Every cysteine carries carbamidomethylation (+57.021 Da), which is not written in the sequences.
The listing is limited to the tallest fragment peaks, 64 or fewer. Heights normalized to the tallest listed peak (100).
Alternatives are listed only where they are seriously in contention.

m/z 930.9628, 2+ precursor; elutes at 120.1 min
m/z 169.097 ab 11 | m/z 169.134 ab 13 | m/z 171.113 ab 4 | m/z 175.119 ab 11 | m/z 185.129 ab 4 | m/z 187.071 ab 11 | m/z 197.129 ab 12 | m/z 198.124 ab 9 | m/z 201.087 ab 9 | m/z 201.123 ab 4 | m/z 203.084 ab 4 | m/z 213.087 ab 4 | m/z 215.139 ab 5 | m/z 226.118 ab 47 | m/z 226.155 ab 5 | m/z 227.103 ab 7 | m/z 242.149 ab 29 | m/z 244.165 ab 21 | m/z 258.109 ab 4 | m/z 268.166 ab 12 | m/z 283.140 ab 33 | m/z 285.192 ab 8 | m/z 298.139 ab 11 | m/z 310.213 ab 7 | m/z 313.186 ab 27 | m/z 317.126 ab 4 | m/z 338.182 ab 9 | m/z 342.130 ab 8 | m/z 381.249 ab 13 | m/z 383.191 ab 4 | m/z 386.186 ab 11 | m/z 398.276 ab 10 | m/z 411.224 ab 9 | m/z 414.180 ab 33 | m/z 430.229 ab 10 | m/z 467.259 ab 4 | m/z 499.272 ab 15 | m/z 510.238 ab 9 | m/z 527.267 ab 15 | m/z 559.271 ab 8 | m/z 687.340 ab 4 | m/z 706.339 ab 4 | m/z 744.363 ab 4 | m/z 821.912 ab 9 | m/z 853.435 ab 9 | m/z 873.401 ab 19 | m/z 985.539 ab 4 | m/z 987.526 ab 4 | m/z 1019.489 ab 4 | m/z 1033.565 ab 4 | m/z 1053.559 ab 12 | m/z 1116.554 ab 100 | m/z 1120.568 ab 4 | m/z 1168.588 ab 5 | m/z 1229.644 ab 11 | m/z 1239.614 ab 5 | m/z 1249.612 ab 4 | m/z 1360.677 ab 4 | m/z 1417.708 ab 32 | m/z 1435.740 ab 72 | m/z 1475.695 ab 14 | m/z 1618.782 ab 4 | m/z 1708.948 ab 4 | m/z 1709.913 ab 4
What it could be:
- FAPQGMIPAELFEGEPK (confidence 0.99)
Modifications: none
Precursor error: -0.9 ppm
Explained intensity: 38%
Backbone bonds with an ion: 9 of 16
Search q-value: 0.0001
Source protein: ABC transporter, permease protein (SPO3815, Q5LLV6)
Protein's organism: Ruegeria pomeroyi
Interpreted peaks:
- 226.155: y2-H2O
- 244.165: y2
- 283.140: int(PQG)
- 298.139: int(PAE)
- 317.126: int(QGM)
- 411.224: int(IPAE)
- 414.180: int(PQGM)
- 430.229: y4
- 527.267: int(PQGMI)
- 559.271: y5
- 706.339: y6
- 821.912: y15++
- 1116.554: y10
- 1229.644: y11
- 1360.677: y12
- 1417.708: y13
Probably co-isolated: GEAEPEEIDMLWDVTK, 2+, precursor 931.43. Ions: b2 187.071, b3 258.109, y9 1120.568, y10 1249.612, y12 1475.695

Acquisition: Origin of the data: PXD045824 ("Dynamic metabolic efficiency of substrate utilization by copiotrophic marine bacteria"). The study's record names Alteromonas macleodii and Ruegeria pomeroyi DSS-3. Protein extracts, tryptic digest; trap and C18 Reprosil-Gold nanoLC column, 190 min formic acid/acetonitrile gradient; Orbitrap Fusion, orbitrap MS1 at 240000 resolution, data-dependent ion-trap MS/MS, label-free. Recorded for this sample: strain: DSS-3; material: cells; medium: acetate. Digestion: trypsin. Note that the instrument was Orbitrap Fusion.